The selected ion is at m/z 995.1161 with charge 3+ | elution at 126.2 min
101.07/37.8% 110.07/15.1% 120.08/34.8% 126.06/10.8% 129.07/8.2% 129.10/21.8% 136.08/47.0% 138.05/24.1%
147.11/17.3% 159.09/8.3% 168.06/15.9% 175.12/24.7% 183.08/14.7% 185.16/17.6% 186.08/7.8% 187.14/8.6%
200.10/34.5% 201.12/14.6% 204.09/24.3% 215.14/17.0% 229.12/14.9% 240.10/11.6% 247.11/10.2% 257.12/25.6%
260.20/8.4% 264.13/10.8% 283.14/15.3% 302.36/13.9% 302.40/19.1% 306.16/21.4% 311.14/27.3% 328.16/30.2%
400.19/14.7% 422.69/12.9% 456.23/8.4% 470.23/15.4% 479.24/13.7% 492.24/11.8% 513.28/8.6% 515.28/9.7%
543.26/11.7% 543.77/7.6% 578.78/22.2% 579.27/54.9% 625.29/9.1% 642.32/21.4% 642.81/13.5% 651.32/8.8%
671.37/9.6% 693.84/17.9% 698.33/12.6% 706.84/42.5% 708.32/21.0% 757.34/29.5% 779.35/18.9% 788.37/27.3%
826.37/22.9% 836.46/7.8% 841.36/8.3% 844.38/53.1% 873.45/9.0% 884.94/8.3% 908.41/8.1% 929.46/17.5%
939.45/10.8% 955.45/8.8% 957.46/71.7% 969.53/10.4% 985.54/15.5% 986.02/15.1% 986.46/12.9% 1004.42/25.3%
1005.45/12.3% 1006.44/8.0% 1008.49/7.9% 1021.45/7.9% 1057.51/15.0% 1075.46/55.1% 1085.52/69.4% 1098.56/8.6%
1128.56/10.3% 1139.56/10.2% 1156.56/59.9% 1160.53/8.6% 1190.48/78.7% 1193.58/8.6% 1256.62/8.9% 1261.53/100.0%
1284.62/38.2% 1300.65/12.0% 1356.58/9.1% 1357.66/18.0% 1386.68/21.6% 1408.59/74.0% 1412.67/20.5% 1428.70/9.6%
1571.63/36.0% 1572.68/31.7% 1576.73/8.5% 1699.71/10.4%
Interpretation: RQDLEDSLQAQQYFADANE(-h2o)AESWMR
ID confidence: more likely than not
Precursor neutral mass: 2982.326 Da
Peak identities:
imm(Q) 101.07
imm(F) 120.08
imm(Y) 136.08
imm(W) 159.09
y1 175.12
internal-E(-h2o)A 183.08
internal-QA 200.10
internal-SL 201.12
internal-DL 229.12
internal-QQ 257.12
internal-YF-CO 283.14
y2 306.16
internal-YF 311.14
internal-QAQ 328.16
b3 400.19
b7(2+) 422.69
b8-H2O(2+) 470.23
b8(2+) 479.24
y3 492.24
b4 513.28
b9(2+) 543.26
b9(2+) 13C 543.77
b10(2+) 578.78
y4 579.27
b5-NH3 625.29
b5 642.32
b11(2+) 642.81
b12-NH3(2+) 698.33
b12(2+) 706.84
y5 708.32
b6 757.34
y6 779.35
b13(2+) 788.37
b7-H2O 826.37
y14-H2O(2+) 841.36
b7 844.38
a8 929.46
b8-H2O 939.45
b8 957.46
y8 1004.42
a9 1057.51
y9 1075.46
b9 1085.52
a10 1128.56
b10 1156.56
y10 1190.48
a11 1256.62
y11 1261.53
b11 1284.62
y12 1408.59
b12 1412.67
y14 1699.71

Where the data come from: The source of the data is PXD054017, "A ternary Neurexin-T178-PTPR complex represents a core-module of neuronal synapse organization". Species in the dataset: Mus musculus and Rattus norvegicus. Recorded for this sample: material: brain membrane fraction; treatment: none (input membranes); method: Q Exactive HF-X, HCD top25. The digest was prepared with trypsin. The technique used to fragment the peptides was HCD.